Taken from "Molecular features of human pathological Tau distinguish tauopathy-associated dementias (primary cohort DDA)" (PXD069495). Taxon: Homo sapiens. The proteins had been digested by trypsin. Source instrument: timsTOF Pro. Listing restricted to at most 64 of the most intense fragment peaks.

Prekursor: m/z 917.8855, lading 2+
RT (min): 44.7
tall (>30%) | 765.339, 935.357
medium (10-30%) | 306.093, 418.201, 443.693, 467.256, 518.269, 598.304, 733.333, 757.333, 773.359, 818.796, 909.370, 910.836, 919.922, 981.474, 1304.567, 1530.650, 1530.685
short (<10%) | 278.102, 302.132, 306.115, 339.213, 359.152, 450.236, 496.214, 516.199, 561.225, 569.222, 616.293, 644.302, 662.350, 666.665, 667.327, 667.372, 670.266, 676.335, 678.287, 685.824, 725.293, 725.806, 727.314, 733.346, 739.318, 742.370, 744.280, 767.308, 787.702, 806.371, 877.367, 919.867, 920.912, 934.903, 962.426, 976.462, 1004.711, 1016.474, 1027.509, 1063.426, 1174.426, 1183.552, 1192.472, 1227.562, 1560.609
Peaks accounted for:
302.132	y3
359.152	y4
496.214	y5
935.357	y8
1063.426	y9
1304.567	y11
765.339	y13++
306.093	b2
767.308	b12++
1174.426	y10-NH3
733.333	y13-CH4SO++
278.102	a2
909.370	precursor-NH3++
Peptide candidates:
  MC(+71.04)PQLQQYEM(+15.99)HGPEG (prob. 99%)
PTMs: propionamide on C2 and oxidation on M10
Formula: C76H115N21O26S3
Calculated monoisotopic mass: 1833.7484 Da
Precursor mass error: +4.4 ppm
Matched intensity: 34%
Backbone bonds with an ion: 7 of 14
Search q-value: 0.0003
From protein: Alpha-2-macroglobulin (A2M, P01023)
Precursor neutral mass: 1833.756 Da
Specificity: one end was not made by the enzyme